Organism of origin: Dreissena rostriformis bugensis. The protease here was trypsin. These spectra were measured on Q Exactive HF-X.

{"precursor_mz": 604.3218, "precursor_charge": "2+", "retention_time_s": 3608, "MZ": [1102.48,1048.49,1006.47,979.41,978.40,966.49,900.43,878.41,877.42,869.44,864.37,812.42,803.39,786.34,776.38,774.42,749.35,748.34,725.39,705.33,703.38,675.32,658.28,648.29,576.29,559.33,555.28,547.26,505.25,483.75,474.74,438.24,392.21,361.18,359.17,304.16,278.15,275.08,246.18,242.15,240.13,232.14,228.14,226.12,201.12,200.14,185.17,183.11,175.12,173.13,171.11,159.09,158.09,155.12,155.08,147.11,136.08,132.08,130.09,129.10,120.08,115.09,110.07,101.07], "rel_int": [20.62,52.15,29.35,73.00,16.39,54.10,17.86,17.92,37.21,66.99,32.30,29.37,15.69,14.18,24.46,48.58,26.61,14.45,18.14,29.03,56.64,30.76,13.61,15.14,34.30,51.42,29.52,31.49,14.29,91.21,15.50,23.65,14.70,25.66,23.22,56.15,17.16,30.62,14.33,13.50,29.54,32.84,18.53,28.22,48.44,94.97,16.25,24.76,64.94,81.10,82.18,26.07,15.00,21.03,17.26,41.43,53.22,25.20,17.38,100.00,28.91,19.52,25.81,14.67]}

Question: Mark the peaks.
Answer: 129.10 [y(1)-H2O] | 130.09 [y(1)-NH3] | 136.08 [Imm-Y] | 147.11 [y(1)] | 171.11 [b(2)] | 200.14 [y(2)-H2O] | 201.12 [y(2)-NH3] | 226.12 [internal GAP] | 242.15 [b(3)] | 392.21 [y(4)] | 474.74 [y(10)-H2O^2] | 483.75 [y(10)^2] | 555.28 [y(5)] | 725.39 [y(7)] | 812.42 [y(8)] | 869.44 [y(9)] | 966.49 [y(10)]

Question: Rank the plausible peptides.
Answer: LGAPGSGIYSSAK
Probability: 99%